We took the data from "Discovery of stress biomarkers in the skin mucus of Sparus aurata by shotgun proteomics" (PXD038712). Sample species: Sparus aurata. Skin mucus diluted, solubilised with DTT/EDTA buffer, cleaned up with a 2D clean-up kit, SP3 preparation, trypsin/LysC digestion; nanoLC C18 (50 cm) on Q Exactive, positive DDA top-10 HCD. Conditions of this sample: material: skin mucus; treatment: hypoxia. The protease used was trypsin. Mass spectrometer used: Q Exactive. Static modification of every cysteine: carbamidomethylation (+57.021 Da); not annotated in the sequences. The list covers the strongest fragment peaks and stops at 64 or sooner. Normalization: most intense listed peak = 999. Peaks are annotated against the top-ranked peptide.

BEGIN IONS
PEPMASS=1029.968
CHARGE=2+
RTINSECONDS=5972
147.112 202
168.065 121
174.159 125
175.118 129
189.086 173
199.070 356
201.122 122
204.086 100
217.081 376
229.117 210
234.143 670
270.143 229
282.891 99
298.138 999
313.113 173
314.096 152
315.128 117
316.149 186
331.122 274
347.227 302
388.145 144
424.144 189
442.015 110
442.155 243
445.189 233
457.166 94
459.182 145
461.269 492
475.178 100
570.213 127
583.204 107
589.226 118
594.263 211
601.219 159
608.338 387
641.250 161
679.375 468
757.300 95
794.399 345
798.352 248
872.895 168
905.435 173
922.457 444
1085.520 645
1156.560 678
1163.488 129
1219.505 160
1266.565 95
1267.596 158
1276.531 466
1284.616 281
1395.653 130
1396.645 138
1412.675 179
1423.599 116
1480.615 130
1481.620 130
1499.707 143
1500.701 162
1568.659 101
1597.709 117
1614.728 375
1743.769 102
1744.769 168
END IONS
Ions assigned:
- 147.11: y1
- 234.14: y2
- 347.23: y3
- 461.27: y4
- 608.34: y5
- 679.38: y6
- 794.40: y7
- 922.46: y8
- 1085.52: y9
- 1156.56: y10
- 1284.62: y11
- 1412.68: y12
- 1499.71: y13
- 1614.73: y14
- 1743.77: y15
- 217.08: b2
- 316.15: b3
- 445.19: b4
- 905.44: y8-NH3
- 1267.60: y11-NH3
- 1395.65: y12-NH3
- 1597.71: y14-NH3
- 199.07: b2-H2O
- 298.14: b3-H2O
- 757.30: b7-H2O
- 189.09: a2
- 201.12: int. TV
- 229.12: int. VE
- 313.11: int. N[+0.9840]SQ-H2O
- 315.13: int. QDA
- 331.12: int. N[+0.9840]SQ
- 459.18: int. N[+0.9840]SQQ
- 1396.65: y12-NH3 13C
- 1500.70: y13 13C
- 1744.77: y15 13C
Putative peptide: DTVEN[+0.9840]SQQAYQDAFNISK (strong, 95%)
PTMs: deamidation on N5 | Calculated monoisotopic mass: 2057.9178 Da | Bonds covered: 16 of 17 | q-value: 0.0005 | Taxon: Sparus aurata